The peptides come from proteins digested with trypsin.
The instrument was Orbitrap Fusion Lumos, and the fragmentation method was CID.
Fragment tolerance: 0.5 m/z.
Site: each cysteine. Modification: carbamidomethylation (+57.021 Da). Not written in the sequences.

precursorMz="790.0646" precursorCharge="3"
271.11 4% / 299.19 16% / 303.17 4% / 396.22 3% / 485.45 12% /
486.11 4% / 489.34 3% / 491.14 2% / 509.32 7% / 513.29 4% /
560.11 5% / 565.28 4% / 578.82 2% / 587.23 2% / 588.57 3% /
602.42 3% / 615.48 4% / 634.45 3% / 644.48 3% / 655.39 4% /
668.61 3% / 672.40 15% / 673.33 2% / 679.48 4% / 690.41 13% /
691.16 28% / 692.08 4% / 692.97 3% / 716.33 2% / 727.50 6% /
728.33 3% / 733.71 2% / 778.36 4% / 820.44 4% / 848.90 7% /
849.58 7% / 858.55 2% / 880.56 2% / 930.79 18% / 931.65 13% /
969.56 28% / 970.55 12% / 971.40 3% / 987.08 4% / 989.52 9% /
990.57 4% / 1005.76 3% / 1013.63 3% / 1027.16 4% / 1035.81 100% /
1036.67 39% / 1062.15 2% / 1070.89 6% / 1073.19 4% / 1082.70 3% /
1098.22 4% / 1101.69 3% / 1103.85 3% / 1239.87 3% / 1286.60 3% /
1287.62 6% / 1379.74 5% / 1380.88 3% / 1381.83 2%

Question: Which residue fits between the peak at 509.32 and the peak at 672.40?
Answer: The match is tyrosine (Y): gap 163.08, residue mass 163.06.

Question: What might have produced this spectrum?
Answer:
1. IGQPIYDAMPEAIPLGHFDGAR [near certain, 99%]

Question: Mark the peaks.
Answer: {"271.11": "a3", "299.19": "b3", "303.17": "y3", "396.22": "b4", "485.45": "y9(2+)", "509.32": "b5", "565.28": "y5", "655.39": "b6-17", "672.40": "b6", "673.33": "b6 iso1", "690.41": "y13(2+)", "848.90": "y16(2+)", "858.55": "b8", "930.79": "y17(2+)", "969.56": "y9", "970.55": "y9 iso1", "987.08": "y18(2+)", "989.52": "b9", "990.57": "b9 iso1", "1035.81": "y19(2+)", "1062.15": "b20(2+)", "1082.70": "y10", "1286.60": "b12", "1379.74": "y13", "1380.88": "y13 iso1"}

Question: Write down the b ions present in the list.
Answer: b3, b4, b5, b6, b8, b9, b12 and b20.

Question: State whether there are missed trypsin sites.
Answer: None.

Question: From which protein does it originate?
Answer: Sugar-binding protein (L860_09065, A0A9X5R356), residues 1706 to 1727 (other genes whose proteins hold it: 1).